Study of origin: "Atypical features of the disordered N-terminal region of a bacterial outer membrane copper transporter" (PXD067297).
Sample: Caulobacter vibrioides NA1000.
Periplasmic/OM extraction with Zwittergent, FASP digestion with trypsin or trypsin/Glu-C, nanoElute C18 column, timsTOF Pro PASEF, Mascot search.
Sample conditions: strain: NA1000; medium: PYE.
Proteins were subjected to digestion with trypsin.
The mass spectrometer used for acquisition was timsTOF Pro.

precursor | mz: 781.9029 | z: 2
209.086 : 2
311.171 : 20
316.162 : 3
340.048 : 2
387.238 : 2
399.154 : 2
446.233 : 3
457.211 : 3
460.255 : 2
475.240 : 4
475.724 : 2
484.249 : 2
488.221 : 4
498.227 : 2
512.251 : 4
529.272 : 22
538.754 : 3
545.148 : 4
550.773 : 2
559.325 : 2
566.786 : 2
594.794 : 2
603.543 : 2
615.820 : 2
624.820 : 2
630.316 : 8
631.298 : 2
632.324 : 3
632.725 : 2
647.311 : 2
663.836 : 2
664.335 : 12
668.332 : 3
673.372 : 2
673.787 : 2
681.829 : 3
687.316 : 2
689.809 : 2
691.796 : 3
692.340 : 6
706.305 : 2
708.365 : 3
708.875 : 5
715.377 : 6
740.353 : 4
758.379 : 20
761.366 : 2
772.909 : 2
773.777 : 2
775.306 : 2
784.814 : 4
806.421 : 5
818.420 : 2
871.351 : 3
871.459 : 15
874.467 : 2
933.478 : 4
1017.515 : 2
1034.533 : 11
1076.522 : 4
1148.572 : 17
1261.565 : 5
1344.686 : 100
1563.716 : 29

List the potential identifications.
FAPVNYIQTPQER
Certainty: very strong

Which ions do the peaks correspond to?
311.171	internal PVN
316.162	b3
512.251	b5-17
529.272	b5
615.820	y10-17^2
630.316	y5
663.836	y11-18^2
664.335	y11-17^2
692.340	b6
708.365	y12^2
715.377	internal PVNYIQ
758.379	y6
772.909	parent-18^2
871.459	y7
933.478	b8
1017.515	b9-17
1034.533	b9
1148.572	y9
1344.686	y11

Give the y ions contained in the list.
y5, y6, y7, y9, y11 and y12.

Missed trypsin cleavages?
No missed cleavages.

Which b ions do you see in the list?
b3, b5, b6, b8 and b9.